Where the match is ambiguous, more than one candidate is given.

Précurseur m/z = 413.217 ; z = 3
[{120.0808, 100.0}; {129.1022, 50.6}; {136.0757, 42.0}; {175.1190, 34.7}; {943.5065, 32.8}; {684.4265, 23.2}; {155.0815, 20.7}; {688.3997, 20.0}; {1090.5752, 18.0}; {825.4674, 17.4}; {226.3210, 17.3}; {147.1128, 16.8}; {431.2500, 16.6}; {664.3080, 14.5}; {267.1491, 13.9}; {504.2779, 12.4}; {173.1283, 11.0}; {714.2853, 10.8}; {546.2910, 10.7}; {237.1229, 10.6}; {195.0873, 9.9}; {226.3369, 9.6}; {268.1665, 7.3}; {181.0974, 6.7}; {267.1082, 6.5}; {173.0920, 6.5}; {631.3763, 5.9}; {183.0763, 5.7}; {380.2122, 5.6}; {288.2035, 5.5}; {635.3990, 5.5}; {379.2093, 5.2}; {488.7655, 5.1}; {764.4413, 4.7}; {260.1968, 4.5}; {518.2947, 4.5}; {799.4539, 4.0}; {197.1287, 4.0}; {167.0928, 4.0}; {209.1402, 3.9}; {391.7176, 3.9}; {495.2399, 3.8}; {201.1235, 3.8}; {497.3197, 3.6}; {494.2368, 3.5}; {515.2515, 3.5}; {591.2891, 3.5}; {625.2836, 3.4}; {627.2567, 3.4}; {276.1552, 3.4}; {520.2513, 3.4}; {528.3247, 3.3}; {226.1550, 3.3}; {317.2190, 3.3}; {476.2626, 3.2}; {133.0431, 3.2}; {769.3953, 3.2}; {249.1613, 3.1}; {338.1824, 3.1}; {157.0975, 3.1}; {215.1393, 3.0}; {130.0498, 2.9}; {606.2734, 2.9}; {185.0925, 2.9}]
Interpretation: FFSGDRGAPKR - 90%
Mods: none | Theoretical neutral mass: 1236.6364 Da | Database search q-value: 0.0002
Identified fragments: {"120.08": "Imm-F", "175.12": "y1", "267.15": "a2", "391.72": "y7-NH3 2+", "528.32": "y5", "684.43": "y6", "799.45": "y7", "943.51": "y9", "1090.58": "y10"}

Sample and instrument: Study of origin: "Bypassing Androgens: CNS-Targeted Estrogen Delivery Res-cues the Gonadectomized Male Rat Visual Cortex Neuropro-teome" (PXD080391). Biological source: Rattus norvegicus. Conditions of this sample: strain: Brown Norway; material: visual cortex; treatment: orchiectomy. The proteins were cleaved with trypsin. The mass spectrometer was Orbitrap Exploris 480.